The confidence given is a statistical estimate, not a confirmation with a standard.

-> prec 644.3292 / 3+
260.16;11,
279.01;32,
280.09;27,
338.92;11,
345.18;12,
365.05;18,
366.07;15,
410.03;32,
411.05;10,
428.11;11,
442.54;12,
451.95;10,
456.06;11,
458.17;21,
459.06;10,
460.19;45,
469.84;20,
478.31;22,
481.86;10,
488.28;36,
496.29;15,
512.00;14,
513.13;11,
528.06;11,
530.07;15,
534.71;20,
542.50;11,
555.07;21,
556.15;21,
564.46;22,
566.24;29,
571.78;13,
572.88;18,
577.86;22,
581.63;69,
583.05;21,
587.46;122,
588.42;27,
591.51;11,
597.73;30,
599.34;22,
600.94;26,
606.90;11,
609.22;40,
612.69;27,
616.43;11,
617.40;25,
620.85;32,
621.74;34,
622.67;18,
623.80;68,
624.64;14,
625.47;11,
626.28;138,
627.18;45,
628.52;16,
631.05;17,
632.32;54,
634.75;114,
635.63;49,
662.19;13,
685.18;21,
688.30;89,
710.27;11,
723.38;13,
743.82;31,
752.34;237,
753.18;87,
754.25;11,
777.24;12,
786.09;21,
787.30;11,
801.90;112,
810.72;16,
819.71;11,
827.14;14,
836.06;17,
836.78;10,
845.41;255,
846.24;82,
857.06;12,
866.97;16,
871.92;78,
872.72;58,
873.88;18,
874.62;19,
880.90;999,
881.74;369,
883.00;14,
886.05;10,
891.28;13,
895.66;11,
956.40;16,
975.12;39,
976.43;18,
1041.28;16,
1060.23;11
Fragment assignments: 460.19 [y4], 488.28 [y9++], 566.24 [y10++], 623.80 [y11++], 688.30 [y12++], 752.34 [y13++], 801.90 [y14++], 845.41 [y15++], 880.90 [y16++], 577.86 [b11++], 626.28 [b12-H2O++]
Call: AVASVQEDRPTDTTAELK, probability 99%
PTMs: none | Molecular formula: C80H135N23O32 | Share of listed intensity explained: 46% | Backbone bonds with an ion: 10 of 17 | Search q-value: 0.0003 | Measured neutral mass: 1929.966 Da

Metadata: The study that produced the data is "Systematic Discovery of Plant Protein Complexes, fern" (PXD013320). Species: Ceratopteris richardii. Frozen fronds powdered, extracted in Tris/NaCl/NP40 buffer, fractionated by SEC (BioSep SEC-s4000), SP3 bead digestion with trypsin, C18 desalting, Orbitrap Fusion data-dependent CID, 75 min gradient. Sample details: run type: fraction series; material: frond extract; extract: native extract, size exclusion chromatography. The digestion used trypsin. The instrument in this experiment was Orbitrap Fusion. Fragments were measured at unit resolution, so match them within 0.5 m/z.